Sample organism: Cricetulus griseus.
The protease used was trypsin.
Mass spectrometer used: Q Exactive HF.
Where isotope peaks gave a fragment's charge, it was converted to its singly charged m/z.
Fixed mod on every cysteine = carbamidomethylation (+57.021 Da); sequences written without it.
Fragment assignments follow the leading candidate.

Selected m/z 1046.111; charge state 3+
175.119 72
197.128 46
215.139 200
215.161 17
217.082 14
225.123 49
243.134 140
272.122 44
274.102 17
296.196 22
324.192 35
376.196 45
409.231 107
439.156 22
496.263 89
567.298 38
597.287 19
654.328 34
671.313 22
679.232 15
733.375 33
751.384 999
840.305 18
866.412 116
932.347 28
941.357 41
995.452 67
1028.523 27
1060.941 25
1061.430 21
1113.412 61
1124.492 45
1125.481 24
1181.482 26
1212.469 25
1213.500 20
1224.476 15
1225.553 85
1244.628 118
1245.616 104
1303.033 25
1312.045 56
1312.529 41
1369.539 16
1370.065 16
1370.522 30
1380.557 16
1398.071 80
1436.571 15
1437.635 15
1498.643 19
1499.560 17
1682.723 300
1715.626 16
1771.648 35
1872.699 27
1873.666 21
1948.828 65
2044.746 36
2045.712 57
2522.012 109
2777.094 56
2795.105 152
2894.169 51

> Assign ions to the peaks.
  175.12 y1
  409.23 y3
  496.26 y4
  567.30 y5
  654.33 y6
  751.38 y7
  376.20 y7^2+
  866.41 y8
  995.45 y9
  1124.49 y10
  1225.55 y11
  1498.64 y14
  1682.72 y16
  1948.83 y18
  1060.94 y20^2+
  2522.01 y24
  1312.05 y25^2+
  1369.54 y26^2+
  2795.11 y27
  1398.07 y27^2+
  2894.17 y28
  243.13 b2
  733.38 y7-H2O
  1224.48 y23-NH3^2+
  1303.03 y25-H2O^2+
  2777.09 y27-H2O
  225.12 b2-H2O
  324.19 b3-H2O
  597.29 b6-H2O
  1436.57 b14-H2O
  1312.53 b26-NH3^2+
  215.14 a2
  217.08 int(DT)
  272.12 int(VGD)
  274.10 int(GDT)
  439.16 int(EGDH)

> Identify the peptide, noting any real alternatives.
ELVGDTGSQEGDHEPSGSETEEDPSASPHR, high, 99%

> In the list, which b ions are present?
b2.

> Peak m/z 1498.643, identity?
The signal at m/z 1498.643 corresponds to y14, namely the last 14 residues (GSETEEDPSASPHR), charge 1+.

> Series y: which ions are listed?
y1, y3, y4, y5, y6, y7, y8, y9, y10, y11, y14, y16, y18, y20, y24, y25, y26, y27 and y28.

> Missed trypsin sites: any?
No missed cleavages.